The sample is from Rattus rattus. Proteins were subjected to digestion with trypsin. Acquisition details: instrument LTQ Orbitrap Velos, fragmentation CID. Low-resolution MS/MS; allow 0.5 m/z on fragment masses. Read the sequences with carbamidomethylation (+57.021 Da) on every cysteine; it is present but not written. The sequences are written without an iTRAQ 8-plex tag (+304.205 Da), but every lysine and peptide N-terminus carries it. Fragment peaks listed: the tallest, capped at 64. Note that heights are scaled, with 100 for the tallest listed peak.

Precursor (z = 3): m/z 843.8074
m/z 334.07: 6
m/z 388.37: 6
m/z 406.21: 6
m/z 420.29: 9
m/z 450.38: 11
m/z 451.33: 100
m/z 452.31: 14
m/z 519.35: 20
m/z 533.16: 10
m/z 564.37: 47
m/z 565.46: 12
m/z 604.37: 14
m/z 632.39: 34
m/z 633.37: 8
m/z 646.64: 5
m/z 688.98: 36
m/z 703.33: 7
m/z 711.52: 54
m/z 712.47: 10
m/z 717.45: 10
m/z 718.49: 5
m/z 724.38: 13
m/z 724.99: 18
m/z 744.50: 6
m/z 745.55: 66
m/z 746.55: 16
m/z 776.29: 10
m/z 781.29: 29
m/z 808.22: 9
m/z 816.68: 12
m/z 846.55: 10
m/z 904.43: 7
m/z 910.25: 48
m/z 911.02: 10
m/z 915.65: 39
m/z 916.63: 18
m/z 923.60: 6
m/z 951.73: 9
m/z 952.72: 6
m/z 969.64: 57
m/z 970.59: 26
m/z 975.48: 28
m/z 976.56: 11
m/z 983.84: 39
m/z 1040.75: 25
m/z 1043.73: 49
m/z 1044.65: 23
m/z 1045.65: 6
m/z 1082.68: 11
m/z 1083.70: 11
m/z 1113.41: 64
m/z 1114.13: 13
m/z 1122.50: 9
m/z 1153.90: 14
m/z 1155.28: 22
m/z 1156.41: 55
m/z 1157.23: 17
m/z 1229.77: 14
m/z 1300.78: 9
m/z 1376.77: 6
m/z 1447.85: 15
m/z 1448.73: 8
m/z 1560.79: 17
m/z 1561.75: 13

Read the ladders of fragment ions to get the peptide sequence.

Precursor at m/z 843.8074 and 3+, hence neutral mass 2528.400 Da.

In the y series, reading runs from the C-terminus and begins at water plus a proton (19.018):
y1 451.33: +432.31 = K(+304.21)
y2 564.37: +113.04 = L/I
y3 711.52: +147.15 = F
y5 969.64: +258.12 = maybe E + E
y6 1082.68: +113.04 = L/I
y8 1300.78: +218.10 = a gap, perhaps A + F, or A + M(+15.99), or M + S
Remaining mass between the last y ion and MH+: 1228.63 = a gap that this step does not resolve

b series, N-terminal end first, starting from the mass of a proton (1.007):
b1 420.29: +419.28 = D with the terminal +304.21
b2 519.35: +99.06 = V
b3 632.39: +113.04 = L/I
b4 745.55: +113.16 = L/I
b6 915.65: +170.10 = a gap, perhaps A + V, or G + L/I
b7 1043.73: +128.08 = Q
b? 1229.77: +186.04 = a gap, perhaps W, or A + D, or E + G, or S + V
b? 1376.77: +147.00 = maybe F, or M(+15.99)
b? 1447.85: +71.08 = A
b? 1560.79: +112.94 = L/I

The steps fix DVLL{170.10}Q{186.04}{147.00}AL{258.12}FLK, where a mass stands for residues that they leave open. Leu and Ile weigh the same, so both are written L.

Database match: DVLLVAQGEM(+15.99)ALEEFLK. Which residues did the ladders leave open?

The gap of 170.10 is VA, calculated 170.106.
The gap of 186.04 is GE, calculated 186.064.
The gap of 147.00 is M(+15.99), calculated 147.035.
The gap of 258.12 is EE, calculated 258.085.
Its calculated mass is 2528.402 Da, and the precursor gives 2528.400.

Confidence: 99%
Matched peaks: y1 at 451.33, b4 at 745.55, y5 at 969.64, y3 at 711.52, b7 at 1043.73, b14++ at 910.25, y2 at 564.37, b15++ at 983.84, b6 at 915.65, b10++ at 688.98, b3 at 632.39, b12++ at 781.29, y5 iso1 at 970.59, b7 iso1 at 1044.65, b2 at 519.35, b6 iso1 at 916.63, b12 at 1560.79, b4 iso1 at 746.55, b11 at 1447.85, b9 at 1229.77, a3 at 604.37, y1 iso1 at 452.31, b12 iso1 at 1561.75, b11++ at 724.38, y2 iso1 at 565.46, b8-NH3 at 1083.70, y6 at 1082.68, y3 iso1 at 712.47, b1 at 420.29, y8 at 1300.78, y11++ at 808.22, b11 iso1 at 1448.73, b3 iso1 at 633.37, b10 at 1376.77